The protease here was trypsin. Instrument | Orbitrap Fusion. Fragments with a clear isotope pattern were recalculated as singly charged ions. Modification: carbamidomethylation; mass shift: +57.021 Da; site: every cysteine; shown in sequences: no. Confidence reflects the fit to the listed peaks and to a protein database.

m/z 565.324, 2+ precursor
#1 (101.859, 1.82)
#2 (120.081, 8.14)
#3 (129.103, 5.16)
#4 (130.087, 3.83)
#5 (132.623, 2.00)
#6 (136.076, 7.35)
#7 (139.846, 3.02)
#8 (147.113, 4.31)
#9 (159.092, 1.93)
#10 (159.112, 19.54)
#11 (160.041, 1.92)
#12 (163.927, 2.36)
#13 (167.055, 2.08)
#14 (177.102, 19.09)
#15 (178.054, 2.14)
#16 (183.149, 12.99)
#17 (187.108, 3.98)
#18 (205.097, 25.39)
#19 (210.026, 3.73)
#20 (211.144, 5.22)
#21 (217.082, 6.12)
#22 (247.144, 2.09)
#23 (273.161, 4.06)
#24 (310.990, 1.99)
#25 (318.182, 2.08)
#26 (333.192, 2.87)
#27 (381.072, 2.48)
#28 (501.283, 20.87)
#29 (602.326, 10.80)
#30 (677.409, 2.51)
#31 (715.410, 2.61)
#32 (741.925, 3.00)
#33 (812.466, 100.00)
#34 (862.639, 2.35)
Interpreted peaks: 147.113: y1; 333.192: y2; 501.283: y4; 602.326: y5; 715.410: y6; 812.466: y7; 205.097: b2; 318.182: b3; 129.103: y1-H2O; 130.087: y1-NH3; 177.102: a2; 183.149: internal IP-CO; 211.144: internal IP; 120.081: immonium F; 159.092: immonium W
Interpretation: GFIPLTPAWK
Estimated confidence: confident
Also possible: none close
PTMs: none; Chemical formula: C57H84N12O12; Matched intensity: 75%; Backbone bonds with an ion: 7 of 9; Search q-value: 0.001; Neutral mass: 1128.633 Da; Residues the ladder does not order: G1-F2, P7-A8